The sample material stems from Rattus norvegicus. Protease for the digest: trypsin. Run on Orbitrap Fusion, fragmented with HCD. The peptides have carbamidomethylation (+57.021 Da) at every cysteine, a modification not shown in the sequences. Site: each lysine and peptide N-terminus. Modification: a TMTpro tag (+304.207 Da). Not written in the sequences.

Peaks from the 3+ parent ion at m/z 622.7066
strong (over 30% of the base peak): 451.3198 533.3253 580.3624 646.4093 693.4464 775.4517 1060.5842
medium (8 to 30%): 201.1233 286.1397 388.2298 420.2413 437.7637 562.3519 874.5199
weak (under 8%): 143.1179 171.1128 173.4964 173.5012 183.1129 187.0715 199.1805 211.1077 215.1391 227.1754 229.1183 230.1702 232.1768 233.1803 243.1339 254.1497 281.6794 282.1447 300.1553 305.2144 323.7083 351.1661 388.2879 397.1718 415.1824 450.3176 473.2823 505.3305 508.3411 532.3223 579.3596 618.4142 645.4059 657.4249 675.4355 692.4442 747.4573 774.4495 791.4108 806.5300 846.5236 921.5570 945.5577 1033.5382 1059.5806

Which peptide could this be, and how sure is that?
DLLEVADILEK - almost certain, 99%

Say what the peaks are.
143.1179 = int. VA-CO; 171.1128 = int. VA; 187.0715 = int. AD; 199.1805 = int. LL-CO; 201.1233 = int. EV-CO; 211.1077 = int. EV-H2O; 215.1391 = int. LE-CO; 227.1754 = int. LL; 229.1183 = int. EV; 243.1339 = int. LE; 281.6794 = y2-H2O²⁺; 282.1447 = int. EVA-H2O; 286.1397 = int. VAD; 300.1553 = int. EVA; 305.2144 = intact tag; 415.1824 = int. EVAD; 420.2413 = b1; 451.3198 = y1; 505.3305 = a2; 533.3253 = b2; 562.3519 = y2-H2O; 580.3624 = y2; 618.4142 = a3; 646.4093 = b3; 675.4355 = y3-H2O; 693.4464 = y3; 747.4573 = a4; 775.4517 = b4; 806.5300 = y4; 846.5236 = a5; 874.5199 = b5; 921.5570 = y5; 945.5577 = b6; 1060.5842 = b7

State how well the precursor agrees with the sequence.
Calculated m/z 622.7075 implies an error of -1.4 ppm.